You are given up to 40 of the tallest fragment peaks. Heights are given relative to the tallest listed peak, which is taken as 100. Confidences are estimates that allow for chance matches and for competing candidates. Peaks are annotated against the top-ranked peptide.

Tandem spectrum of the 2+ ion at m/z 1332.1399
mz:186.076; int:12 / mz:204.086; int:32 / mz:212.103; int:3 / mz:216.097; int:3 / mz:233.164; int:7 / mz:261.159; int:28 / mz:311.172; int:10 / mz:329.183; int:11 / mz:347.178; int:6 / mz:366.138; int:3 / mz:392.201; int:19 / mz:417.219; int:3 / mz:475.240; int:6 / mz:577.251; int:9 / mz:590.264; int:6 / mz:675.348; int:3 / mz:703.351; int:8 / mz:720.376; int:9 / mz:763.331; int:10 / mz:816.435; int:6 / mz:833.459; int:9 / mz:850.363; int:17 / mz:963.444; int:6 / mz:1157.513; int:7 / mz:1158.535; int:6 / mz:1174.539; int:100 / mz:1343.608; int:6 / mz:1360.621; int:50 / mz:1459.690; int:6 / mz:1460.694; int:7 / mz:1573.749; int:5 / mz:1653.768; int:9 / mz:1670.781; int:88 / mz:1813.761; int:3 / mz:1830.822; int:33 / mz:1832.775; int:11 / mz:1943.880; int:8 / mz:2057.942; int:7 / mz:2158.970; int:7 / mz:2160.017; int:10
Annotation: y3 (417.219); y4 (577.251); y5 (763.331); y6 (850.363); y7 (963.444); y9 (1174.539); y10 (1360.621); y11 (1459.690); y12 (1573.749); y13 (1670.781); y14 (1830.822); y15 (1943.880); y16 (2057.942); y17 (2158.970); b2 (261.159); b3 (392.201); b6 (720.376); b7 (833.459); y9-NH3 (1157.513); y10-NH3 (1343.608); y13-NH3 (1653.768); b6-NH3 (703.351); b7-NH3 (816.435); a2 (233.164); PN internal (212.103); TN internal (216.097); PNV internal (311.172); ITN internal (329.183); y11 isotope (1460.694)
Putative IDs:
* IFMITNLC[+57.0215]PNVWPNLSWC[+57.0215]NQR (prob. 99%)
PTMs: carbamidomethylation on C8 and carbamidomethylation on C18; Elemental formula: C119H179N33O31S3; Mass error: +1.7 ppm; Intensity explained: 83%; Cleavages seen: 16 of 20; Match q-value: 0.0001; From protein: Cellulase (DPMN_050895, A0A9D4HNF6); Organism: Dreissena polymorpha

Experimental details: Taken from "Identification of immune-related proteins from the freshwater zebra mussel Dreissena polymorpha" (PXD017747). Derived from Dreissena polymorpha. Hemolymph centrifuged into hemocytes (Tri-reagent extraction) and plasma (acetone precipitation); short SDS-PAGE migration, single band, trypsin digestion; nanoLC C18 90 min gradient, Q Exactive HF data-dependent Top20, spectral counting. Peptides were produced with trypsin as the protease. MS instrument: Q Exactive HF.